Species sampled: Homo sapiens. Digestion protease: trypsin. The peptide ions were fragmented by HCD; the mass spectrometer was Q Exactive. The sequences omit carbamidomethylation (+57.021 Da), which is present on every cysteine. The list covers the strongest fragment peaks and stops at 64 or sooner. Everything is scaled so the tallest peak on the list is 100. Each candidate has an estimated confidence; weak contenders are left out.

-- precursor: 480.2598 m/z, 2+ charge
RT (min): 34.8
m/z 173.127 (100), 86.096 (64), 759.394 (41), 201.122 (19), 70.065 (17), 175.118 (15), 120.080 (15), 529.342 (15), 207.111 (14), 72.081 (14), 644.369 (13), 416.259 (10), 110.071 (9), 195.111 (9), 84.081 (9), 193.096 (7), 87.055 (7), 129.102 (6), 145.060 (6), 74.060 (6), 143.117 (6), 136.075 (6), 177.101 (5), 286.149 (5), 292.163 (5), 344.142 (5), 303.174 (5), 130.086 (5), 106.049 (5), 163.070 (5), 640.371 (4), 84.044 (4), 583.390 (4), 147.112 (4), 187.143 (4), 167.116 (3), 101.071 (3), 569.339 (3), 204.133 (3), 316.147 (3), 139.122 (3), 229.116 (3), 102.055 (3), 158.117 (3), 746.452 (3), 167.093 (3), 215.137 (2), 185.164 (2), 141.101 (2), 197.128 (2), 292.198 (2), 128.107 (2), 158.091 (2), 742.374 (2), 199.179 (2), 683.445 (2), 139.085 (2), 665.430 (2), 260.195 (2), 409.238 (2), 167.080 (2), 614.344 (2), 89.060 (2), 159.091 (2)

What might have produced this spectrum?
1) SLDDLLQR - 0.99

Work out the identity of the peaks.
* 175.118 = y1 +R
* 303.174 = y2 +Q
* 416.259 = y3 +L
* 529.342 = y4 +L
* 644.369 = y5 +D
* 759.394 = y6 +D
* 201.122 = b2 +SL
* 316.147 = b3 +D
* 158.091 = y1-NH3
* 286.149 = y2-NH3
* 742.374 = y6-NH3
* 173.127 = a2
* 229.116 = internal LD
* 344.142 = internal LDD
* 84.044 = Imm-Q-NH3
* 86.096 = Imm-L/I
* 101.071 = Imm-Q

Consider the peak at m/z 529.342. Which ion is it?
m/z 529.342: y4, the last 4 residues (LLQR), charge 1+.

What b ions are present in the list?
b2 and b3.

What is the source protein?
Multifunctional protein CAD (CAD, P27708), residues 1724 to 1731.

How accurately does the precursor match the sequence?
Theoretical m/z = 480.2615, thus error = -3.4 ppm.